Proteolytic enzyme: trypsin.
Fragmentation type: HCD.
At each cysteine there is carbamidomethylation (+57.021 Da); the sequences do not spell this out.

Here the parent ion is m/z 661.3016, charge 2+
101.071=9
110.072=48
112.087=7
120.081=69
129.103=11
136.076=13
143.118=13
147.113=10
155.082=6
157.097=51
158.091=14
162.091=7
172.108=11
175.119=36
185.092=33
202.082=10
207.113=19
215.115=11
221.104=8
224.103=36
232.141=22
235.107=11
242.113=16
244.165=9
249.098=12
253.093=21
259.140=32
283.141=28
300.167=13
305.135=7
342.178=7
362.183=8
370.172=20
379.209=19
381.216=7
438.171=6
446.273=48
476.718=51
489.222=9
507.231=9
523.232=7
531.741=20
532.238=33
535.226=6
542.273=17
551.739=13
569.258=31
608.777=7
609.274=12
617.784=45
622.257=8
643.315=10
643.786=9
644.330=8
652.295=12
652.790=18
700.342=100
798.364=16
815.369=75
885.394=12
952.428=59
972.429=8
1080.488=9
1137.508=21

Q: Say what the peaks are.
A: imm. Q (101.071) | imm. H (110.072) | imm. R-NH3 (112.087) | imm. F (120.081) | imm. Y (136.076) | int(PG) (155.082) | a2 (157.097) | y1-NH3 (158.091) | y1 (175.119) | b2 (185.092) | y2-NH3 (215.115) | b3-H2O (224.103) | y2 (232.141) | b3 (242.113) | int(HD) (253.093) | int(PGQ) (283.141) | a4 (342.178) | y3-NH3 (362.183) | b4 (370.172) | y3 (379.209) | int(GQHD) (438.171) | y8²⁺ (476.718) | b5-H2O (489.222) | b5 (507.231) | y9-H2O²⁺ (531.741) | y9-NH3²⁺ (532.238) | int(PGQHD) (535.226) | y4 (542.273) | y10²⁺ (569.258) | y11-H2O²⁺ (608.777) | y11-NH3²⁺ (609.274) | y11²⁺ (617.784) | b6 (622.257) | y5 (643.315) | p-H2O²⁺ (652.295) | p-NH3²⁺ (652.790) | y6 (700.342) | y7 (815.369) | y8 (952.428) | y9 (1080.488) | y10 (1137.508)

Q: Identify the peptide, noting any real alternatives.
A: SPGQHDGTYFGR
ID confidence: 0.99